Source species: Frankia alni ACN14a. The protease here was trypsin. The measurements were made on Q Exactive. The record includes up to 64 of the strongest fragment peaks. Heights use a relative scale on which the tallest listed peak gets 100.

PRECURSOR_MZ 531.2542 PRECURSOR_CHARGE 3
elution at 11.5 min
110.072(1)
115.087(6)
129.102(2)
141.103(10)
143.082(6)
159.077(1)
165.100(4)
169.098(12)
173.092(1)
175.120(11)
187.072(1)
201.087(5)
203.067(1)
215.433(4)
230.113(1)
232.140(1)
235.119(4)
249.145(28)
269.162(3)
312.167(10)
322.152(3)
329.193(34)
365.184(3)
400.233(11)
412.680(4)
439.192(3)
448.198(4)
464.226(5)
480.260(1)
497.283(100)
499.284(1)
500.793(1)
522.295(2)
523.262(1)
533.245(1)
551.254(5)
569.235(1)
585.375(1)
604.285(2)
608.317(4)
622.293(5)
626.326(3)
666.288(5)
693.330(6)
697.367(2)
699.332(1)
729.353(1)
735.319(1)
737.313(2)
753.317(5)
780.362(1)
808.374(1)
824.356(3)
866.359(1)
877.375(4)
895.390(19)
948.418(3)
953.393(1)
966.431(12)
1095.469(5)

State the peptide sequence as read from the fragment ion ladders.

For precursor m/z 531.2542 and charge 3+: neutral mass 1590.741 Da.

We read the y series from the C-terminus, starting from water plus a proton (19.018):
y1 175.120: +156.102 = R
y2 232.140: +57.020 = G
y3 329.193: +97.053 = P
y4 400.233: +71.040 = A
y5 497.283: +97.050 = P
y6 626.326: +129.043 = E
y7 697.367: +71.041 = A
Going from the last y ion to the whole peptide (MH+): 894.38 = an unresolved gap

Reading from the N-terminal end, the b series starts at a proton (1.007):
b2 143.082: +142.075 = maybe A + A
b3 230.113: +87.031 = S
b5 464.226: +234.113 = a gap that fits A + Y, or F + S, or H + P (order open)
b6 551.254: +87.028 = S
b7 622.293: +71.039 = A
b8 693.330: +71.037 = A
b9 780.362: +87.032 = S
b10 895.390: +115.028 = D
b11 966.431: +71.041 = A
b12 1095.469: +129.038 = E

Reading, N- to C-terminus: <gap 142.075>S<gap 234.113>SAASDAEPAPGR (unresolved stretches are given as masses).

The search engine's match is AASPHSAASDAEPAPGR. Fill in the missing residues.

Gap 142.075 -> AA (142.074)
Gap 234.113 -> PH (234.112)
Total: 1590.739 Da calculated, 1590.741 Da from the precursor.

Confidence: 99%
Explained peaks: {"110.072": "Imm-H", "115.087": "a2+", "141.103": "PA-CO internal", "143.082": "b2+", "159.077": "AS internal", "165.100": "y3++", "169.098": "PA internal", "173.092": "AE-CO internal", "175.120": "y1+", "187.072": "DA internal", "201.087": "AE internal", "203.067": "SD internal", "230.113": "b3+", "232.140": "y2+", "235.119": "PH internal", "249.145": "y5++", "312.167": "y3-NH3+", "322.152": "SPH internal", "329.193": "y3+", "400.233": "y4+", "439.192": "b10-H2O++", "448.198": "b10++", "464.226": "b5+", "480.260": "y5-NH3+", "497.283": "y5+", "523.262": "a6+", "533.245": "b6-H2O+", "551.254": "b6+", "604.285": "b7-H2O+", "608.317": "y6-H2O+", "622.293": "b7+", "626.326": "y6+", "693.330": "b8+", "697.367": "y7+", "780.362": "b9+", "877.375": "b10-H2O+", "895.390": "b10+", "948.418": "b11-H2O+", "966.431": "b11+", "1095.469": "b12+"}